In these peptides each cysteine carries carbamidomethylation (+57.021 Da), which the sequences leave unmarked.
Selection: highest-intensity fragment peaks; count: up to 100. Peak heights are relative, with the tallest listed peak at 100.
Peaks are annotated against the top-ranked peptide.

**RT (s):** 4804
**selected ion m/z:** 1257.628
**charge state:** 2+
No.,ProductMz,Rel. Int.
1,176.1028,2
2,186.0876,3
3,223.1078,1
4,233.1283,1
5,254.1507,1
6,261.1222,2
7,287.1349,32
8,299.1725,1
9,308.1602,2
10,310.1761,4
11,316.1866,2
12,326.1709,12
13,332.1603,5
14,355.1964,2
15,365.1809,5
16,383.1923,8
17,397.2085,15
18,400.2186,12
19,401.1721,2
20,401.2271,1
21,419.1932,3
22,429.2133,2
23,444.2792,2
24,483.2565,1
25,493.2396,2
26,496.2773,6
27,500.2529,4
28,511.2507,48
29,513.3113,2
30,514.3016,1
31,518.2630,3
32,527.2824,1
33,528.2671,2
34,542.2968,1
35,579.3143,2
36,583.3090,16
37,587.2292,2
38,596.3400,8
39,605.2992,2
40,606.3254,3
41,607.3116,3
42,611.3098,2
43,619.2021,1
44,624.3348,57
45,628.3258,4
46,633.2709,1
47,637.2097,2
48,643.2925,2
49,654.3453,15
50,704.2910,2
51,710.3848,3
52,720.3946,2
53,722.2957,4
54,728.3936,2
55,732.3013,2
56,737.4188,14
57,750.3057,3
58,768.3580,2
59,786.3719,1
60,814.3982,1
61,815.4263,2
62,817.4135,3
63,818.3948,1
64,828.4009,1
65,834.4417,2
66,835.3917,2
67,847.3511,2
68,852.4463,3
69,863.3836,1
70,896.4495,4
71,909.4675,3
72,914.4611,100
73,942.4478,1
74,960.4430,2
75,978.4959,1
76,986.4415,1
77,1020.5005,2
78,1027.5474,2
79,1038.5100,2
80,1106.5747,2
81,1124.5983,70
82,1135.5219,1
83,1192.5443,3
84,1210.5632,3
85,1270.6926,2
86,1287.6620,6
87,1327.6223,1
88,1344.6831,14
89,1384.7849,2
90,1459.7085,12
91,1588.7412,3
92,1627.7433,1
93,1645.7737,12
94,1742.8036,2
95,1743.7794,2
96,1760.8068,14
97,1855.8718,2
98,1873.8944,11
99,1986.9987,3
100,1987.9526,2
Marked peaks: y(8) = 914.4611; y(10) = 1124.5983; b(6)-NH3 = 624.3348; b(5)-NH3 = 511.2507; internal TGQ = 287.1349; y(5) = 583.3090; y(3) = 397.2085; y(6) = 654.3453; b(7)-NH3 = 737.4188; y(12) = 1344.6831; y(16) = 1760.8068; y(15) = 1645.7737; b(4) = 400.2186; b(3)-NH3 = 326.1709; y(13) = 1459.7085; y(17) = 1873.8944; b(4)-NH3 = 383.1923; y(11) = 1287.6620; y(4) = 496.2773; internal PYA = 332.1603; y(8)-H2O = 896.4495; y(2) = 310.1761; internal PYASV = 518.2630; internal PYAS = 419.1932; b(12)-NH3 = 1210.5632; b(8)-NH3 = 852.4463; y(7) = 817.4135; internal GQ = 186.0876; y(14) = 1588.7412; b(9)-NH3 = 909.4675; y(16)-NH3 = 1743.7794; internal YP = 261.1222; y(9) = 1027.5474; b(10)-NH3 = 1038.5100; y(16)-H2O = 1742.8036; y(17)-H2O = 1855.8718; internal GQI = 299.1725; internal PIPYA = 542.2968; y(14)-NH3++ = 786.3719; internal YP-CO = 233.1283
Peptide candidates:
1. QITGQILDGEDGYPIPYASVSYK - 99%
Formula: C114H172N26O38; Theoretical neutral mass: 2513.2326 Da; Backbone bonds with an ion: 17 of 22; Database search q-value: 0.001; Taxon: Segatella baroniae; Neutral mass: 2513.241 Da; Order not fixed by the main ion series: Q1-G4, Q5-I6, Y22-K23

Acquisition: The sample originates from Segatella baroniae B14. Experimental condition: strain: B14; material: cells; medium: M2-B. Peptides were produced with trypsin as the protease. Tandem mass spectra were obtained on Q Exactive HF by means of HCD fragmentation.